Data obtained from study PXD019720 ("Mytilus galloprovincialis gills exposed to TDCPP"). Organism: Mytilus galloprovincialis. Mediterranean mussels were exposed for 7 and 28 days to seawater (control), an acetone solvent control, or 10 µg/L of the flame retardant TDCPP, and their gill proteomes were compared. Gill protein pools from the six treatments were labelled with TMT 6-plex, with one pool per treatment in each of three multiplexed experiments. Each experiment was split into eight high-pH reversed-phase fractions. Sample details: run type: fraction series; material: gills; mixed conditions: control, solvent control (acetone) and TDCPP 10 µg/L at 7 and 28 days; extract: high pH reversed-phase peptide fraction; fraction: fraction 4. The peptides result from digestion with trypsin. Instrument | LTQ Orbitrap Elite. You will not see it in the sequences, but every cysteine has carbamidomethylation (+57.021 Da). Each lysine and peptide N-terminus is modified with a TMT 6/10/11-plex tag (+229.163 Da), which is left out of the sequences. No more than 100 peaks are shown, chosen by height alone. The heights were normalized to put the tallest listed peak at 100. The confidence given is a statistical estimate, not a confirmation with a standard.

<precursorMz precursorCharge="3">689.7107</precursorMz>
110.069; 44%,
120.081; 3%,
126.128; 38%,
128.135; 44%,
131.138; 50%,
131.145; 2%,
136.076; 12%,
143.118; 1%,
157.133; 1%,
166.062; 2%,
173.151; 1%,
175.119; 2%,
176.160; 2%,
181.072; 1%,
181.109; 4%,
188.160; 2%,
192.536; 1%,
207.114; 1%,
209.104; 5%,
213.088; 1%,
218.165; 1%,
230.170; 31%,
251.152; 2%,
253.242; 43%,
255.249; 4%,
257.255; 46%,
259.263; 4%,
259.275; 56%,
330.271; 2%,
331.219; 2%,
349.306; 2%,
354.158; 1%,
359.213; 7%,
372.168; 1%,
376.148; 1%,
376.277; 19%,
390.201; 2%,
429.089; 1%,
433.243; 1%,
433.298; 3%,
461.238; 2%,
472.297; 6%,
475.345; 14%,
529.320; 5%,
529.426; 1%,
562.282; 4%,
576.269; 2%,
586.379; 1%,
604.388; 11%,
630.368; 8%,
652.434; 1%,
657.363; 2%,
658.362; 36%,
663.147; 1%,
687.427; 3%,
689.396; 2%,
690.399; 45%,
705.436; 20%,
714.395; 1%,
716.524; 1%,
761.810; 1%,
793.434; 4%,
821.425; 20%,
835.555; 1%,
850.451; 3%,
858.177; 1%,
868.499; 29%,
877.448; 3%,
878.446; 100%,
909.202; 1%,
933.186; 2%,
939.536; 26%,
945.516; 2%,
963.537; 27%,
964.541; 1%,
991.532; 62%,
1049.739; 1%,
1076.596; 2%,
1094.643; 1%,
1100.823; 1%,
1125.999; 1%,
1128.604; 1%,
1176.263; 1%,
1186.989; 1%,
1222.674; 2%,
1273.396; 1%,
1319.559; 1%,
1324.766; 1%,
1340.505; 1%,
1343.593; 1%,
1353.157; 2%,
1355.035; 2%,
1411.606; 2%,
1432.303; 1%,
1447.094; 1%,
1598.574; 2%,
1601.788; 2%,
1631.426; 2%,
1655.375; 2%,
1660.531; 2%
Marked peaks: 376.277 -> y1+ +K, 475.345 -> y2+ +V, 604.388 -> y3+ +E, 705.436 -> y4+ +T, 868.499 -> y5+ +Y, 939.536 -> y6+ +A, 1076.596 -> y7+ +H, 359.213 -> b1+ +E, 472.297 -> b2+ +L, 529.320 -> b3+ +G, 658.362 -> b4+ +E, 821.425 -> b5+ +Y, 878.446 -> b6+ +G, 991.532 -> b7+ +L, 586.379 -> y3-H2O+, 687.427 -> y4-H2O+, 331.219 -> a1+, 630.368 -> a4+, 793.434 -> a5+, 850.451 -> a6+, 963.537 -> a7+, 181.109 -> HA-CO internal, 209.104 -> HA internal, 251.152 -> LH internal, 372.168 -> HAY internal, 136.076 -> imm(Y), 230.170 -> cleaved tag, 126.128 -> reporter, 128.135 -> reporter, 131.138 -> reporter, 131.145 -> reporter, 964.541 -> a7+ isotope
Peptide: ELGEYGLHAYTEVK - 0.99
Mods: only the fixed ones | Calculated monoisotopic mass: 2066.1090 Da | Error: +0.6 ppm | Share of listed intensity explained: 64% | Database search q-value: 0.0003 | Measured neutral mass: 2066.110 Da